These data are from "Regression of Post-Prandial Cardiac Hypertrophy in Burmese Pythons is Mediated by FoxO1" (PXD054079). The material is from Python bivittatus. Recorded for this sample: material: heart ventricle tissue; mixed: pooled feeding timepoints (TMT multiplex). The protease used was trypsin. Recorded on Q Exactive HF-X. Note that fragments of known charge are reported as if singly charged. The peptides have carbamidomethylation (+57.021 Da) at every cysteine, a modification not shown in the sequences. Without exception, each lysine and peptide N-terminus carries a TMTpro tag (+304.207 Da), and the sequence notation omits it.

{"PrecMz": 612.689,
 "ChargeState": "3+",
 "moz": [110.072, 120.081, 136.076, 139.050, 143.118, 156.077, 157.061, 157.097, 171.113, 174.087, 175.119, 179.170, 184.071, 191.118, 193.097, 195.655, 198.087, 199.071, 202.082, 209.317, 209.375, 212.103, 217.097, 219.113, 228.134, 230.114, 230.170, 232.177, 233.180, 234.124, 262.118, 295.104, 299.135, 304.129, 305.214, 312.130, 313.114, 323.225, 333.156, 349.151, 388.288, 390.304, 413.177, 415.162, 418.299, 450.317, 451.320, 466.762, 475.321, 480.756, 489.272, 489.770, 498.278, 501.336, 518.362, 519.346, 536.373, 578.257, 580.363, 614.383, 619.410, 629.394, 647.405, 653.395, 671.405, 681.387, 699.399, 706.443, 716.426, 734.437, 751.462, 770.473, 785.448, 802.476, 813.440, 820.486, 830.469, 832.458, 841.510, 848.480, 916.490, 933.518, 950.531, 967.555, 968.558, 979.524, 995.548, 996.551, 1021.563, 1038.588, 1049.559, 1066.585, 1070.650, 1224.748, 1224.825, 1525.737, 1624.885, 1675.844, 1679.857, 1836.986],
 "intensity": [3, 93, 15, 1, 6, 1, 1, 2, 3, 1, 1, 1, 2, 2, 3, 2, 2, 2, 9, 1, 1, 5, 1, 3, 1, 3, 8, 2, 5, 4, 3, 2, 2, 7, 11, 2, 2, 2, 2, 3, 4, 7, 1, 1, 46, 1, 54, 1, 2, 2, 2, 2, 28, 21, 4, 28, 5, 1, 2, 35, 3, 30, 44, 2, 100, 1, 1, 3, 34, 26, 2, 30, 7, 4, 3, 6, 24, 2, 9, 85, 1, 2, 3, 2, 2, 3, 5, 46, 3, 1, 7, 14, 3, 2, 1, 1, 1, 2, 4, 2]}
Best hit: ITQSNFAVGYK
Confidence in the match: 99%
Could also be: nothing close
Mods: only the fixed ones
Formula: C72[13C]14H136N16[15N]4O23
Monoisotopic mass: 1835.0438 Da
Share of listed intensity explained: 80%
Bonds covered: 10 of 10
Protein match: Non-selective voltage-gated ion channel VDAC1 (VDAC1, A0A9F2W7P8)
Position in protein: 206-216
Neutral mass: 1835.045 Da
Order taken from the database: none
Ion assignments: imm. F (120.081); imm. Y (136.076); internal AV-CO (143.118); internal VG (157.097); internal AV (171.113); internal SN-CO (174.087); internal SN-H2O (184.071); internal FA-CO (191.118); internal SN (202.082); internal TQ-H2O (212.103); internal FA (219.113); internal AVG (228.134); internal TQ (230.114); internal NF-CO (234.124); internal NF (262.118); intact tag (305.214); internal NFA (333.156); internal SNF (349.151); a1 (390.304); b1 (418.299); y1 (451.320); b2-H2O (501.336); b2 (519.346); y2 (614.383); a3 (619.410); b3-H2O (629.394); b3 (647.405); y3-H2O (653.395); y3 (671.405); a4 (706.443); b4-H2O (716.426); b4 (734.437); y4 (770.473); a5 (820.486); b5-H2O (830.469); y5 (841.510); b5 (848.480); a6 (967.555); a6 13C (968.558); b6 (995.548); a7 (1038.588); b7-NH3 (1049.559); b7 (1066.585)